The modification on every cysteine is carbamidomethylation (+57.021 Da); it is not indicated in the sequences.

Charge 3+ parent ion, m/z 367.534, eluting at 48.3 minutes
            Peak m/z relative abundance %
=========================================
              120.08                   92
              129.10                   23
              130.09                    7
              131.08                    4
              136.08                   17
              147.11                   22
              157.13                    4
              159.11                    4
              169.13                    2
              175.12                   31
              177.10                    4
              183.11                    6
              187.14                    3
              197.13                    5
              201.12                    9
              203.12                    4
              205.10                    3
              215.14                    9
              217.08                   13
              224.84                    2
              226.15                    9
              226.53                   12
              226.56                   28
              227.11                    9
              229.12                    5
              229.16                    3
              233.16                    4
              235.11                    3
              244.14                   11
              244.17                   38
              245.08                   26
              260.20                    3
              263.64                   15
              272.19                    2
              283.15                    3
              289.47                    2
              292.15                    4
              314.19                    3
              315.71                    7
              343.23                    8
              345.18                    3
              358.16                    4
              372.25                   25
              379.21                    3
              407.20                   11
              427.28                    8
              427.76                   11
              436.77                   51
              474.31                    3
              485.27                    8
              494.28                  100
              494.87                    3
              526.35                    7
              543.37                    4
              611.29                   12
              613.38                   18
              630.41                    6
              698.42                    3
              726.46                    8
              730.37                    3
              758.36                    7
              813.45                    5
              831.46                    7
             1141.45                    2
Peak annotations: 147.11 is y1; 244.17 is y2; 343.23 is y3; 244.14 is b2; 407.20 is b3; 611.29 is b5; 758.36 is b6; 129.10 is y1-18; 130.09 is y1-17; 226.15 is y2-18; 227.11 is b2-17; 379.21 is a3; 730.37 is a6; 120.08 is imm(F); 136.08 is imm(Y)
Hits:
  SRYFGFVPK | confident, 99%
Elemental formula: C54H77N13O12 | Theoretical neutral mass: 1099.5815 Da | Bond coverage: 6 of 8 | Protein: Signal peptidase I (CBS1_01365, A0ABX5QQ93) | Residues: 264-272 | Protein's organism: Fervidobacterium changbaicum | Measured neutral mass: 1099.580 Da | Order not fixed by the main ion series: S1-R2, F4-G5

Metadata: The sample comes from Fervidobacterium changbaicum. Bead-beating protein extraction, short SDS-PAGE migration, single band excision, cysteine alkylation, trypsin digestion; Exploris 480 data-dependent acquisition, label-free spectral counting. Recorded for this sample: strain: CBS-1; genome: CP026721. Digested with trypsin. Measurements were performed with Orbitrap Exploris 480 as the instrument.